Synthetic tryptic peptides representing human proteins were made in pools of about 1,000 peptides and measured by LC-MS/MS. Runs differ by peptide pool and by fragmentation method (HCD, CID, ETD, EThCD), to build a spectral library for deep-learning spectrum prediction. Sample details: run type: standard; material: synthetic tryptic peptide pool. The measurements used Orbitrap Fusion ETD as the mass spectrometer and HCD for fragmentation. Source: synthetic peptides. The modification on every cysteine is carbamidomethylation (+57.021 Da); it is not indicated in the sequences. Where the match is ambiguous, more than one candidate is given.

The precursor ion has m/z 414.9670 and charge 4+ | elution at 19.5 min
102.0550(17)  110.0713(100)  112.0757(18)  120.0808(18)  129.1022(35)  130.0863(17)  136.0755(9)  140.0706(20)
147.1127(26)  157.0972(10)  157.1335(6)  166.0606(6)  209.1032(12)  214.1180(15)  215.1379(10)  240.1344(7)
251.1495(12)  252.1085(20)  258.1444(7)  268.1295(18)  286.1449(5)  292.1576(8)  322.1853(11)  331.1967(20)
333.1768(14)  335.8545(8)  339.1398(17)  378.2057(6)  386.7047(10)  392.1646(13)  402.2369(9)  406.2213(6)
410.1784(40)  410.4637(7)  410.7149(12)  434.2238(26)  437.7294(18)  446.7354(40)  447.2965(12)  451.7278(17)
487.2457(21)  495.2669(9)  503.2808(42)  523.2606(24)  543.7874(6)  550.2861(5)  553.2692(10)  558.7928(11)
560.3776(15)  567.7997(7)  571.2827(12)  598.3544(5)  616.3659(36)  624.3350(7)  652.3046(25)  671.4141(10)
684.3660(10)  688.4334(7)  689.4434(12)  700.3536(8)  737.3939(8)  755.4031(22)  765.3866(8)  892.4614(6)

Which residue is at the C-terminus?
E = glutamate.

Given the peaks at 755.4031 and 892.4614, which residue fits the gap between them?
That is a gap of 137.0583, so it matches histidine (H) (residue mass 137.0589).

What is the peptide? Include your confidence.
HNSALEIHKAIHTGE (highly likely)

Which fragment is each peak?
102.06 is imm. E, 110.07 is imm. H, 251.15 is int(IH), 252.11 is b2, 322.19 is int(AIH), 335.85 is y9^3, 339.14 is b3, 378.21 is y7^2, 392.16 is b4-H2O, 410.18 is b4, 410.46 is prec-H2O^4, 410.71 is prec-NH3^4, 437.73 is y8-H2O^2, 446.74 is y8^2, 451.73 is b8^2, 495.27 is a5, 503.28 is y9^2, 523.26 is b5, 558.79 is y10-H2O^2, 567.80 is y10^2, 624.34 is y11^2, 652.30 is b6, 737.39 is y7-H2O, 755.40 is y7, 765.39 is b7, 892.46 is y8

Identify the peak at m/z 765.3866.
Ion b7 is the peak at m/z 765.3866: the first 7 residues (HNSALEI), charge 1+.

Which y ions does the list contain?
y7, y8, y9, y10 and y11.

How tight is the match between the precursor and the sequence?
Against the calculated m/z of 414.9668, the error is +0.6 ppm.